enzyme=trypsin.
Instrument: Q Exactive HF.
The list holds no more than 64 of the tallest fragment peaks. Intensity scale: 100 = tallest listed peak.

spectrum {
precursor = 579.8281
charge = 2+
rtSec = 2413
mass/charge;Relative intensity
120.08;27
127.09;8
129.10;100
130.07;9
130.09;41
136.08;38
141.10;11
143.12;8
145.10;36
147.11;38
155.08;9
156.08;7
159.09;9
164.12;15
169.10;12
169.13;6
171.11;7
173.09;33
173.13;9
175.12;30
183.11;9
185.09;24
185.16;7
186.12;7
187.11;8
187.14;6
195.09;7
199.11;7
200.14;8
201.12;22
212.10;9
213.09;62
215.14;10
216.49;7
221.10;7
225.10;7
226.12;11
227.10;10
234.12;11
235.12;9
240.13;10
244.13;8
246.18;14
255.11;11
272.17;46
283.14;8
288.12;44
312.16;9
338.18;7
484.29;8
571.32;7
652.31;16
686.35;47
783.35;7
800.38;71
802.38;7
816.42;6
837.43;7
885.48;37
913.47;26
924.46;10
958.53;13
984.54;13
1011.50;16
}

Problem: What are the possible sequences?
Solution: DRVISDNLVK (99%)

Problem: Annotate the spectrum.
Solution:
mz,ion
129.10,y1-H2O
130.09,y1-NH3
147.11,y1
246.18,y2
255.11,b2-NH3
338.18,y6++
484.29,b4
571.32,b5
686.35,b6
800.38,b7
885.48,a8
913.47,b8

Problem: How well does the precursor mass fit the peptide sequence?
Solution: theoretical_mz=579.8275; error=+1.0 ppm.

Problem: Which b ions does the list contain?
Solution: b4, b5, b6, b7 and b8.

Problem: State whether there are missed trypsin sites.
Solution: It contains 1, located after R2.